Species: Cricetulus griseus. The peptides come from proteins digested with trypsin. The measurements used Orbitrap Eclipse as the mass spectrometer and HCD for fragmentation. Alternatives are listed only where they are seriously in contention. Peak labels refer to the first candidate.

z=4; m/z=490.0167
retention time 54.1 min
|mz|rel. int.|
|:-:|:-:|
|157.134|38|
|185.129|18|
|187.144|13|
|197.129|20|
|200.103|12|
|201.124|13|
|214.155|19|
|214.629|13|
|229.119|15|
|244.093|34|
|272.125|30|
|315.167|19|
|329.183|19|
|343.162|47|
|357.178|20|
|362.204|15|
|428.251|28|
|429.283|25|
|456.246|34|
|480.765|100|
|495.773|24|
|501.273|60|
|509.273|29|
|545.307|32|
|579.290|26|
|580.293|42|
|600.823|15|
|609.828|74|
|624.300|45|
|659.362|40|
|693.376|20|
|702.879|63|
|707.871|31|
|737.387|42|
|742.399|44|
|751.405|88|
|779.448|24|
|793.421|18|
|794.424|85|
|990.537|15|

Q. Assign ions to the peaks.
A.
ion	m/z
y4	429.28
y8	990.54
y8^2	495.77
y9^2	545.31
y10^2	609.83
y11^2	659.36
y12^2	702.88
y13^2	751.41
y13^3	501.27
b3	272.13
b4	343.16
b5	456.25
y10-18^2	600.82
y13-18^2	742.40
a4	315.17
a5	428.25
internal-AI-28	157.13
internal-AI	185.13
internal-VE-28	201.12
internal-VE	229.12
internal-GDA	244.09
internal-GDAI	357.18

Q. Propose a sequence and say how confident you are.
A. VGDAIPSVEVFEREPGKK
Assignment confidence: confident

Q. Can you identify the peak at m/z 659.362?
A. Ion: y11^2. m/z: 659.362. Corresponds to the last 11 residues (VEVFEREPGKK), charge 2+.